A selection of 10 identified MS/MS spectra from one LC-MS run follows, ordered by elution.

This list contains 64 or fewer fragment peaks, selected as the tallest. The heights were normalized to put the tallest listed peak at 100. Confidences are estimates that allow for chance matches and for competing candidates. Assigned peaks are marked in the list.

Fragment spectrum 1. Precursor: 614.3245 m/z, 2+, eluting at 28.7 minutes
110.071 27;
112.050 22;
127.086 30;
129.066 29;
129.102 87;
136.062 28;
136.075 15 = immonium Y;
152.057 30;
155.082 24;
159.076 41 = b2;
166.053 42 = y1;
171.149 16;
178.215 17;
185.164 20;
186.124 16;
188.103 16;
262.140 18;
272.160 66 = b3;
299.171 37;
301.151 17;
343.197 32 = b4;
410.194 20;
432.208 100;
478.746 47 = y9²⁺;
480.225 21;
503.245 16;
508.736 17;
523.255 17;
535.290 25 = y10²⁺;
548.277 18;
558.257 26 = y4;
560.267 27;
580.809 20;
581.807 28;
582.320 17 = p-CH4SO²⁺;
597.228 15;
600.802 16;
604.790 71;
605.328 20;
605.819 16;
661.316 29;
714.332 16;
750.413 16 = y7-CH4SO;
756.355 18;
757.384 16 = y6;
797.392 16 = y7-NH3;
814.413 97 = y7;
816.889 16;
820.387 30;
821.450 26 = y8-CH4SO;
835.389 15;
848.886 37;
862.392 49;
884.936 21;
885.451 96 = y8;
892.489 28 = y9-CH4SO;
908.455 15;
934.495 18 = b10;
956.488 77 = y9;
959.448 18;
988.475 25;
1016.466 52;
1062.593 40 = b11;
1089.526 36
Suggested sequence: TGLAAGAKTYKM[Oxidation], 0.99
Elemental formula: C53H90N14O17S | Explained intensity: 38% | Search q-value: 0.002 | Observed mass: 1226.634 Da | Order not fixed by the main ion series: T1-G2, A7-K8, T9-Y10

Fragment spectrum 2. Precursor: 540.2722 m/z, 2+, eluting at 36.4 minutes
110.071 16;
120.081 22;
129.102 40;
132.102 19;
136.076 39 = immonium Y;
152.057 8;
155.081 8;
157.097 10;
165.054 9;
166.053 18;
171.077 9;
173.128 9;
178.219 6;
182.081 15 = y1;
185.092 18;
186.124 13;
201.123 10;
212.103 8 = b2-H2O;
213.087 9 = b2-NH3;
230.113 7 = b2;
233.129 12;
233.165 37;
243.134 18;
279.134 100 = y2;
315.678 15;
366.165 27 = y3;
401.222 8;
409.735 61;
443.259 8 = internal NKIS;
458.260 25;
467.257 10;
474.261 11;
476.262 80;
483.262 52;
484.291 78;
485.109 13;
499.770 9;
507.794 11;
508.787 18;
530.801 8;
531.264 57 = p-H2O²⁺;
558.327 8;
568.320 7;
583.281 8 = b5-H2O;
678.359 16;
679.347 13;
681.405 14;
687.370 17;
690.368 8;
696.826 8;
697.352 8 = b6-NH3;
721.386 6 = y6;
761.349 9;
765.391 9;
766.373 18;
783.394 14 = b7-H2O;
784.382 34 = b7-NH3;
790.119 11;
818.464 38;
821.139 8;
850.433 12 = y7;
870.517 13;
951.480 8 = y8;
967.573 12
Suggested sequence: QTENKISPY, 0.99
Elemental formula: C47H74N12O17 | Explained intensity: 29% | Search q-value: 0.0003 | Observed mass: 1078.530 Da | Order not fixed by the main ion series: N4-I6

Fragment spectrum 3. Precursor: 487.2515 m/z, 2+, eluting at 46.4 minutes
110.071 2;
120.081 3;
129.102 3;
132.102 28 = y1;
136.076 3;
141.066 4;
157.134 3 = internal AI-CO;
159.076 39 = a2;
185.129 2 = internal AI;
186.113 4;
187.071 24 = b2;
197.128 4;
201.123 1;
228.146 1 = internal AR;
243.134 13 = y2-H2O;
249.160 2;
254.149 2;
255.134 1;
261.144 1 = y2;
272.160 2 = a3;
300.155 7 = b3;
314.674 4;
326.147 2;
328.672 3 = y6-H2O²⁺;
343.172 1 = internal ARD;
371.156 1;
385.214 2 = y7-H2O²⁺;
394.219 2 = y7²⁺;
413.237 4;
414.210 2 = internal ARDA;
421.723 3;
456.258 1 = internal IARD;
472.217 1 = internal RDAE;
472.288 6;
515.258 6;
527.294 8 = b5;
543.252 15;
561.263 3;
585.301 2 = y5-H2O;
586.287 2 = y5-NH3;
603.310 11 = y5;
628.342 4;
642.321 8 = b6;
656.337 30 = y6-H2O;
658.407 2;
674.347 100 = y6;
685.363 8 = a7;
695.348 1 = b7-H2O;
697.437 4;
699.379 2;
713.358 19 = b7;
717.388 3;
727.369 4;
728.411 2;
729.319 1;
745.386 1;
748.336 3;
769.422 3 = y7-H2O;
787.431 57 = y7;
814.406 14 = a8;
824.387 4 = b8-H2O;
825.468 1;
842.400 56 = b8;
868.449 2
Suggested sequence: DAIARDAEL, 0.99
Elemental formula: C40H68N12O16 | Explained intensity: 82% | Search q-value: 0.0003 | Observed mass: 972.488 Da | Order not fixed by the main ion series: D1-A2

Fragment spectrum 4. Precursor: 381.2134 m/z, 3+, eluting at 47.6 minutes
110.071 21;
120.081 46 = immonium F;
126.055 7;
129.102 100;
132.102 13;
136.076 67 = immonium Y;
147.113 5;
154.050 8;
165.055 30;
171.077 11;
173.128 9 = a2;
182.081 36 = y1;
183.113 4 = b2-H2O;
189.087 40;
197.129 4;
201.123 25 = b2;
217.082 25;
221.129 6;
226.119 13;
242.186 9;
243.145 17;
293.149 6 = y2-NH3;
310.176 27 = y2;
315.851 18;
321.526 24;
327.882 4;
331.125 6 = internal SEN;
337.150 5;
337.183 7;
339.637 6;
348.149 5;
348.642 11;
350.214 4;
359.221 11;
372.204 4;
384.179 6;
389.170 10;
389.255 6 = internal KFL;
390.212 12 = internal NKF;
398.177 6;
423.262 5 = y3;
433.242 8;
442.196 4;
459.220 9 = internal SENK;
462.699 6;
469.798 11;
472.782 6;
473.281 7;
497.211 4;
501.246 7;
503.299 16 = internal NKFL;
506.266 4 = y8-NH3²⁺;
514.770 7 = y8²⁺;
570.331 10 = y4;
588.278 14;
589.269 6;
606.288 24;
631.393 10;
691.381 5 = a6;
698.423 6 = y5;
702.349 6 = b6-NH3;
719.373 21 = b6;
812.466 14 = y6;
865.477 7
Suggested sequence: ISENKFLKY, 0.99
Elemental formula: C54H84N12O15 | Explained intensity: 39% | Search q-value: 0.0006 | Observed mass: 1140.618 Da | Order not fixed by the main ion series: none

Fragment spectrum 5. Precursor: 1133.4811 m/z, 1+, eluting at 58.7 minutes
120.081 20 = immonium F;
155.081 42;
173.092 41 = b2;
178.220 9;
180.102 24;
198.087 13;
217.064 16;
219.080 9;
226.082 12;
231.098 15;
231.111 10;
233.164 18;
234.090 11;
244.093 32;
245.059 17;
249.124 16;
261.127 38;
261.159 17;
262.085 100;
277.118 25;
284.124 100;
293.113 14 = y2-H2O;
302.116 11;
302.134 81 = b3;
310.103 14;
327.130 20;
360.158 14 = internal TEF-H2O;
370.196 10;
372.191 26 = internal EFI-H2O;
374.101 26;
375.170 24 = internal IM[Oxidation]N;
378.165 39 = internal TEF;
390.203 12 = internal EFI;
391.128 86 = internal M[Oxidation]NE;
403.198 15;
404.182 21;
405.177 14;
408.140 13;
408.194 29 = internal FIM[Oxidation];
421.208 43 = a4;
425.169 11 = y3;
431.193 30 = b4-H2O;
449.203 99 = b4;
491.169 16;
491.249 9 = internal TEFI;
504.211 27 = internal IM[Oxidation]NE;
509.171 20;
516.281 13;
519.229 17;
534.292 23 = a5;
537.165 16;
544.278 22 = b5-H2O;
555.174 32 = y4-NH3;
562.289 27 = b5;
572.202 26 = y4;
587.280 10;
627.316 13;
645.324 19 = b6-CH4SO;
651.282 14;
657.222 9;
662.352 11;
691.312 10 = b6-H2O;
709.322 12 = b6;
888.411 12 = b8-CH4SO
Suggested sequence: ATEFIM[Oxidation]NEY, 0.99
Elemental formula: C50H72N10O18S | Explained intensity: 49% | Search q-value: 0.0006 | Observed mass: 1132.474 Da | Order not fixed by the main ion series: A1-T2, N7-Y9

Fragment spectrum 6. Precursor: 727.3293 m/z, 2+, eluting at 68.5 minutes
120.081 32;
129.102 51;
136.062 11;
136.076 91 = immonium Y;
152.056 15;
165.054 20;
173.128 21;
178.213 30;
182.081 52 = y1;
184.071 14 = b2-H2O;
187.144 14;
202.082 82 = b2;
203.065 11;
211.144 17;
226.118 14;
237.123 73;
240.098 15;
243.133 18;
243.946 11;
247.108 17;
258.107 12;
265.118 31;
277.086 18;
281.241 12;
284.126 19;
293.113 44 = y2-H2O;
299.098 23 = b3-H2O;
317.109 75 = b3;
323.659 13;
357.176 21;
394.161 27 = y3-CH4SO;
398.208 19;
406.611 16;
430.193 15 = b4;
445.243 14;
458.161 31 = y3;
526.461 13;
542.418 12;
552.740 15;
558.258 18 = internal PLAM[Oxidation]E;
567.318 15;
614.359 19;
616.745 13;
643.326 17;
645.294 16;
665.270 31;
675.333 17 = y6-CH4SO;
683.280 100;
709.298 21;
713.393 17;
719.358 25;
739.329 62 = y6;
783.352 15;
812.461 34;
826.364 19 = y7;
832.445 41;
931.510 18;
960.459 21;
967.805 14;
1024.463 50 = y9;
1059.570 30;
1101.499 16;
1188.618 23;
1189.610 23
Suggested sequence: NSDLPTSPLAM[Oxidation]EY, 0.99
Elemental formula: C62H96N14O24S | Explained intensity: 36% | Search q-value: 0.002 | Observed mass: 1452.644 Da | Order not fixed by the main ion series: N1-S2, P5-T6, P8-A10, M11-E12

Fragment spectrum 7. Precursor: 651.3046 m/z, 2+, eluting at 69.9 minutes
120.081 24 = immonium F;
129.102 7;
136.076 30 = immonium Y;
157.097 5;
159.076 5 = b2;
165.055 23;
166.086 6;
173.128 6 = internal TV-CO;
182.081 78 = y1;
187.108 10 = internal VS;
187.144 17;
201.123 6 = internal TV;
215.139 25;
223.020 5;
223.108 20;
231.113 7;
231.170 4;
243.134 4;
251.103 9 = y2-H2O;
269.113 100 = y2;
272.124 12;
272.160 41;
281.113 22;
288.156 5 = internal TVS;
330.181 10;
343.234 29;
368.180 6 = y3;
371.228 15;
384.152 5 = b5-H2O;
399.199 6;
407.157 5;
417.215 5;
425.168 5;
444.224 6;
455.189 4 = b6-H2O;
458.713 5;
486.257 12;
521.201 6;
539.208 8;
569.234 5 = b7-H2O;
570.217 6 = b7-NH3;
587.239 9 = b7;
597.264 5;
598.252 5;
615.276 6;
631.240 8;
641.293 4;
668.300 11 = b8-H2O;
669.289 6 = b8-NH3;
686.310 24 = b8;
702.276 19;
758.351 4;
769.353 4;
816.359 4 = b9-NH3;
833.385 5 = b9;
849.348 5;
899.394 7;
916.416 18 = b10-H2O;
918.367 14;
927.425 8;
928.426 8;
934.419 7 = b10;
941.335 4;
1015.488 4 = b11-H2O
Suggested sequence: ASEGGANVFTVSY, 0.99
Elemental formula: C57H84N14O21 | Explained intensity: 48% | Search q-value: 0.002 | Observed mass: 1300.595 Da | Order not fixed by the main ion series: A1-S2, E3-N7

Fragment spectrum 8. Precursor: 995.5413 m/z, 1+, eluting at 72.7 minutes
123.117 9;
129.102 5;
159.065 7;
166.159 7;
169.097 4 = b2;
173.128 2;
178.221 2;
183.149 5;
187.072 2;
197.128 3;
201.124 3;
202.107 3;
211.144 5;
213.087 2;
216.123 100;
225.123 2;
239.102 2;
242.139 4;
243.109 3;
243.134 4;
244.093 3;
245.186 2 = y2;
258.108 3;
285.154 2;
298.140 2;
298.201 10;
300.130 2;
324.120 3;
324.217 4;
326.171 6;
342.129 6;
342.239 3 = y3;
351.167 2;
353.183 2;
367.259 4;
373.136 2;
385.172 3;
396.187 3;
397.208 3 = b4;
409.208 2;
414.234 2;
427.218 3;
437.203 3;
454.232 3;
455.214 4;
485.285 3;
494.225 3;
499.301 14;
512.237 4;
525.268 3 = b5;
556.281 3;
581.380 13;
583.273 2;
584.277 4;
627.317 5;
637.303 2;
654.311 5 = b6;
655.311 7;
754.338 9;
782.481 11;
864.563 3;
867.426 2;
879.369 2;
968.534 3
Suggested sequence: APLDQEPLL, 0.90
Elemental formula: C45H74N10O15 | Explained intensity: 6% | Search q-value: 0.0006 | Observed mass: 994.534 Da | Order not fixed by the main ion series: A1-P2, L3-D4

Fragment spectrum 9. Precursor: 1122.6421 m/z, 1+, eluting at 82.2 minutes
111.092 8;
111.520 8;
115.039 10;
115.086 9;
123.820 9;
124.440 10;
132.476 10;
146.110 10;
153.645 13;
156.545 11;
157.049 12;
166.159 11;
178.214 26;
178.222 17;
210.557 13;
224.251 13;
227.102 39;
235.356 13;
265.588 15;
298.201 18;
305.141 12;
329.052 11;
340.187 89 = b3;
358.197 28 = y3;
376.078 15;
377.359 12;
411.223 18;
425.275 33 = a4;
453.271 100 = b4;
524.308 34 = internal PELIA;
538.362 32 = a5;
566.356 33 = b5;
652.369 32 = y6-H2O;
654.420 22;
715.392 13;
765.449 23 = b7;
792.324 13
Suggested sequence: IPELIAQPEL, 0.90
Elemental formula: C52H87N11O16 | Explained intensity: 51% | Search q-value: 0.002 | Observed mass: 1121.635 Da | Order not fixed by the main ion series: I1-E3, A6-Q7, P8-L10

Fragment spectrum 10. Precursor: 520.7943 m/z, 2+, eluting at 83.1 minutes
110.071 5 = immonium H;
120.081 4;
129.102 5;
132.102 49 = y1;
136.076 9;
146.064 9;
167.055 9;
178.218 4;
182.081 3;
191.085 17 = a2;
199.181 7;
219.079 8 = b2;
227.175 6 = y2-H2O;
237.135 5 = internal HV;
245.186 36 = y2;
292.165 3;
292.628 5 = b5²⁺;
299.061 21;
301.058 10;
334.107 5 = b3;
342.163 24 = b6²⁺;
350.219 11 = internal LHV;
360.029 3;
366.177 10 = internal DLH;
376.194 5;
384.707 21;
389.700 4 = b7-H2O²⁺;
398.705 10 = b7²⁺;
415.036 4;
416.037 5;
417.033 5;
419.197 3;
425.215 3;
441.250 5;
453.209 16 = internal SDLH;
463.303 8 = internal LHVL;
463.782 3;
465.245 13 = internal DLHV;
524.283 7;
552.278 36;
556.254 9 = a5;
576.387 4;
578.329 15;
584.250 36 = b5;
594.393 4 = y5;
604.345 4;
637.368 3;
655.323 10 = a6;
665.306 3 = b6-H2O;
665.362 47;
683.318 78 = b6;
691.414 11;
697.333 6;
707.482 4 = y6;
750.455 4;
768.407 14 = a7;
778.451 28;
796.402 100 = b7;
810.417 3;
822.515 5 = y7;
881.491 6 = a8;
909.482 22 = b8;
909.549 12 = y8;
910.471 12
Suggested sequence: MSDLHVLLL, 0.99
Elemental formula: C47H81N11O13S | Explained intensity: 62% | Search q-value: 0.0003 | Observed mass: 1039.574 Da | Order not fixed by the main ion series: none

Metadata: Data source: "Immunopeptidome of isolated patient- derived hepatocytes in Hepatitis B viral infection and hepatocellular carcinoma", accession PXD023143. Taxon: Homo sapiens. Recorded for this sample: extract: HLA-I bound peptides (immunoprecipitation). Peptides analyzed as is, no protease digest. MS instrument: Orbitrap Fusion Lumos | fragmentation: HCD.